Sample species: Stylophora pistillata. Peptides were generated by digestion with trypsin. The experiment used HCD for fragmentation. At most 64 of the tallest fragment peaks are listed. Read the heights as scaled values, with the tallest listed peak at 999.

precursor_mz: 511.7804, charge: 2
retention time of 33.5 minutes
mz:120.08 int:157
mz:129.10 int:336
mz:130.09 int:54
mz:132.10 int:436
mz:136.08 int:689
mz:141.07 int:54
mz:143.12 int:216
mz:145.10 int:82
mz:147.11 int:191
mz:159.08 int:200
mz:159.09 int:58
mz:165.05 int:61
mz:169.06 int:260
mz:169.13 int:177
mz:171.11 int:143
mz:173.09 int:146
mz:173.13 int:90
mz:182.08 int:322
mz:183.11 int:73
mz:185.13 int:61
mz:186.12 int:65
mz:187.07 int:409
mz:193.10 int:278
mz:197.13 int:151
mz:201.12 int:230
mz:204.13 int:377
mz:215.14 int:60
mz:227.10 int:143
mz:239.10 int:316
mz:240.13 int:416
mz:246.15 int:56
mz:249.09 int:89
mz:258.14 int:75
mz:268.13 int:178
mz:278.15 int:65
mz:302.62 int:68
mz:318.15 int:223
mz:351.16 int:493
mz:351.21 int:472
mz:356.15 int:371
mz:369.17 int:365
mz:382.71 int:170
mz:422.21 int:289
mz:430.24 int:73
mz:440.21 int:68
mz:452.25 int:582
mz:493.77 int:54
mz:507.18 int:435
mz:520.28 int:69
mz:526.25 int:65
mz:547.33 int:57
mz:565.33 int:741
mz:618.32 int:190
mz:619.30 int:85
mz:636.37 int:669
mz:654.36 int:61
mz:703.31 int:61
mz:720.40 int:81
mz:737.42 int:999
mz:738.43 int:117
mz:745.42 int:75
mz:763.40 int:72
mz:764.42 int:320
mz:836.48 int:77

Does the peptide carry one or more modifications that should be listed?
No, none.

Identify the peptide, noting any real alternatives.
1. EGVTALTFGK (confidence 99%)

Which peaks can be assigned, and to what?
y1	147.11
y2	204.13
y4	452.25
y5	565.33
y6	636.37
y7	737.42
b2	187.07
y1-H2O	129.10
y1-NH3	130.09
y2-H2O	186.12
y5-H2O	547.33
b2-H2O	169.06
b3-H2O	268.13
b4-H2O	369.17
b5-H2O	440.21
a2	159.08
a3	258.14
internal TA-CO	145.10
internal TA	173.09
internal VT-CO	173.13
internal VT-H2O	183.11
internal AL	185.13
internal LT-H2O	197.13
internal VT	201.12
internal LT	215.14
imm(F)	120.08

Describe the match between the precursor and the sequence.
theoretical_mz=511.7795; error=+1.8 ppm.

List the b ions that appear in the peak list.
b2.

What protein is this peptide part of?
Pyrroline-5-carboxylate reductase (PYCR1, A0A2B4SQF1), residues 109 to 118.